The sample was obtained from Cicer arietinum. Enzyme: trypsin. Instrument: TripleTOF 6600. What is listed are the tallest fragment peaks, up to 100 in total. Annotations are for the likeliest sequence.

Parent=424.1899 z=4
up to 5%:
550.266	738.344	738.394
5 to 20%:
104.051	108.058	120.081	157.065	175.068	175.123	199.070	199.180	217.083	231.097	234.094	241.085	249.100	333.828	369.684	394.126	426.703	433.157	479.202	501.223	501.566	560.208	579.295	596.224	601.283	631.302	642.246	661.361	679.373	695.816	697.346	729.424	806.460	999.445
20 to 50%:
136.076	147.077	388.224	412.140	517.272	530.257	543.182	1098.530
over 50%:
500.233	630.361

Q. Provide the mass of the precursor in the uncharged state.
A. 1692.730 Da [(m/z − 1.00728) × 4].

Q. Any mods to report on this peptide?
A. No, none to report.

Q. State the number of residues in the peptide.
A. Number of residues: 14.

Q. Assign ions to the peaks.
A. 104.051 [imm. M], 120.081 [imm. F], 136.076 [imm. Y], 147.077 [a2], 333.828 [y8+++], 369.684 [y6++], 426.703 [y7++], 433.157 [b4], 500.233 [y8++], 530.257 [y4], 596.224 [b5], 601.283 [y5], 631.302 [y10++], 695.816 [y11++], 738.344 [y6], 999.445 [y8], 1098.530 [y9]

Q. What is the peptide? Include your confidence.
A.
1. SSEEYVFNHAHMSR: firm

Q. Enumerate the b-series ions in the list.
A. b4 and b5.

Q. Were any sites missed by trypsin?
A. None were missed.

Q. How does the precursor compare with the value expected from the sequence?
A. Taking 424.1901 as the calculated m/z, the error equals -0.6 ppm.

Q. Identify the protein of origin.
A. Puromycin-sensitive aminopeptidase (LOC101494387, A0A1S2YEN5), residues 775 to 788.